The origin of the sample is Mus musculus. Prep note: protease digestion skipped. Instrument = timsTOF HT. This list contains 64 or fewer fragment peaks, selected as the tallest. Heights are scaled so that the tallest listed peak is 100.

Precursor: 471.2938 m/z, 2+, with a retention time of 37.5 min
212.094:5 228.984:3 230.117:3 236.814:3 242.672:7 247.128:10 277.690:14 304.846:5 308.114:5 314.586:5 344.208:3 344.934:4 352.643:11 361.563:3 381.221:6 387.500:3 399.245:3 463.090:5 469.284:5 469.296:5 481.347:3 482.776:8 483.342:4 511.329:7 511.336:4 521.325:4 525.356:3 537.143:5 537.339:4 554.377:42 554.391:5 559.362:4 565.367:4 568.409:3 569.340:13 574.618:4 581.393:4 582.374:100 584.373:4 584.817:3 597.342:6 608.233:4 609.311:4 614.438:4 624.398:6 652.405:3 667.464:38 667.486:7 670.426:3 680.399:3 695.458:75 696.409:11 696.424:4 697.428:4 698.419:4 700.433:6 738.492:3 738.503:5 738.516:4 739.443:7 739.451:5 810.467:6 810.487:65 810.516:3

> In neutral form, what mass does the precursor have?
The expression (m/z − 1.00728) × 2 evaluates to 940.573 Da.

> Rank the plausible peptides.
AGIRALIDL (fairly high)

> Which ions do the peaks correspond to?
y2 247.128 | y6 700.433 | b5 469.284 | b6 582.374 | b7 695.458 | b8 810.487 | b4-NH3 381.221 | a6 554.377 | a7 667.464

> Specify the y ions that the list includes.
y2 and y6.

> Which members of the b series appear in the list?
b5, b6, b7 and b8.

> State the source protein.
Transmembrane protein 82 (Tmem82, Q8R115), residues 303 to 311.